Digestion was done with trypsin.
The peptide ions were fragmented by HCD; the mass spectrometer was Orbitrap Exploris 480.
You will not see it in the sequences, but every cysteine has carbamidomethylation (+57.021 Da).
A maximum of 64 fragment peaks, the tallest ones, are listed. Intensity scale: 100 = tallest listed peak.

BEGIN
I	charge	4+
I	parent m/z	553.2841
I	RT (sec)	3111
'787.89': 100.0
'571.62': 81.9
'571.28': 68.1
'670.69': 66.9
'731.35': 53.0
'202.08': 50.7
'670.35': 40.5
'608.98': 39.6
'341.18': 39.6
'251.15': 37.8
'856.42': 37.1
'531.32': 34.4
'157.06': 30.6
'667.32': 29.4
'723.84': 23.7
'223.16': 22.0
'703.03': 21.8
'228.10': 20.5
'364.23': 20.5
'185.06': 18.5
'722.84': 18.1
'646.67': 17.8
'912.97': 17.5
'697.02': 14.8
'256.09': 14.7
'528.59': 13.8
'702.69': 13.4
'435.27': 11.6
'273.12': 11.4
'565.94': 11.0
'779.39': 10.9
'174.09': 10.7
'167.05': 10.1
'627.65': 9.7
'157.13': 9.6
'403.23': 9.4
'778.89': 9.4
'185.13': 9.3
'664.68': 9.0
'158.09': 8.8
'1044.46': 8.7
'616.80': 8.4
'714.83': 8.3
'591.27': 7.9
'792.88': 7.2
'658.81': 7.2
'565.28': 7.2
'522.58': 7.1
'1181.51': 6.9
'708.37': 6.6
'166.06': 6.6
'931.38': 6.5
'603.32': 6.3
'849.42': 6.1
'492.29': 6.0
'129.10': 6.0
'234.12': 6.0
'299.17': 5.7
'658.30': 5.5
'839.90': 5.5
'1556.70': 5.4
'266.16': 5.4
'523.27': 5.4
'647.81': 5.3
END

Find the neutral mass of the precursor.
2209.107 Da, which is the difference m/z − 1.00728 multiplied by 4.

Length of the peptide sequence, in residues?
It has 19 residues.

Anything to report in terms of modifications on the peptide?
Negative.

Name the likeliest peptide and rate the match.
SNALLHIQTEGERDDLRDK - very high

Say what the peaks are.
y4 531.32; y4++ 266.16; y10++ 616.80; y11++ 667.32; y12++ 731.35; y13++ 787.89; y14++ 856.42; y14+++ 571.28; y15++ 912.97; y15+++ 608.98; y16+++ 646.67; y17+++ 670.35; y18+++ 708.37; b2 202.08; b3 273.12; y1-H2O 129.10; y11-NH3++ 658.81; y12-NH3++ 722.84; y13-H2O++ 778.89; y13-NH3++ 779.39; b2-NH3 185.06; b3-NH3 256.09; a2 174.09; internal AL-CO 157.13; internal AL 185.13; internal LH-CO 223.16; internal LH 251.15; internal NAL 299.17; internal LLH 364.23; internal ALLH 435.27; internal LHIQ 492.29; y14+++ M+1 571.62; y17+++ M+1 670.69

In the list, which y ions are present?
y4, y10, y11, y12, y13, y14, y15, y16, y17 and y18.

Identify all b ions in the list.
b2 and b3.

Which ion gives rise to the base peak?
m/z 787.89 represents y13++, namely the last 13 residues (IQTEGERDDLRDK), charge 2+.